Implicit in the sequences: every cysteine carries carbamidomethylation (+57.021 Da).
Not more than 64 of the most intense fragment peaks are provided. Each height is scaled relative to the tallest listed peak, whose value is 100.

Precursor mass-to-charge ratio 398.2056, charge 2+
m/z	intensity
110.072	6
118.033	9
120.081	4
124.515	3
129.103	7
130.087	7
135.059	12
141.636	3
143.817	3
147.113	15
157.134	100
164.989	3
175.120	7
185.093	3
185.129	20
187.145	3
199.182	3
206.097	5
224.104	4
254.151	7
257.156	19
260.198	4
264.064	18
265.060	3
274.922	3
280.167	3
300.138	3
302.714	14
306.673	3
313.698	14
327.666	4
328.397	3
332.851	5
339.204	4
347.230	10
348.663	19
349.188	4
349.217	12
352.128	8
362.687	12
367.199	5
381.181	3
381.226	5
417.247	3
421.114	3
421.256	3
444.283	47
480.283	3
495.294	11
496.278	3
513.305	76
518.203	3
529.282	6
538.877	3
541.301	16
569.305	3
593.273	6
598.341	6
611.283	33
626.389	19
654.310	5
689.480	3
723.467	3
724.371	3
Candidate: AIS(+79.97)PSIK
Est. probability: 0.50
Also possible: ALS(+79.97)PSLK - 0.50
I/L variants: identical fragment masses.
Precursor neutral mass: 794.397 Da
Assigned peaks (first sequence):
147.11	y1
260.20	y2
347.23	y3
444.28	y4
611.28	y5
724.37	y6
362.69	y6^2+
185.13	b2
352.13	b3
129.10	y1-H2O
130.09	y1-NH3
513.31	y5-H3PO4
593.27	y5-H2O
257.16	y5-H3PO4^2+
626.39	y6-H3PO4
313.70	y6-H3PO4^2+
254.15	b3-H3PO4
518.20	b5-H2O
157.13	a2
349.22	parent-H3PO4^2+
185.09	int. PS
265.06	int. S(+79.97)P

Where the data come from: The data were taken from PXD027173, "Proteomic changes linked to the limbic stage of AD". Sample from Homo sapiens. Sample details: material: brain tissue, perirhinal cortex; clinical group: Alzheimer's disease (Braak stage III-IV); extract: Fe(III)-IMAC phosphopeptide enrichment. The protein sample was treated with trypsin for digestion. These are HCD spectra acquired on Q Exactive HF.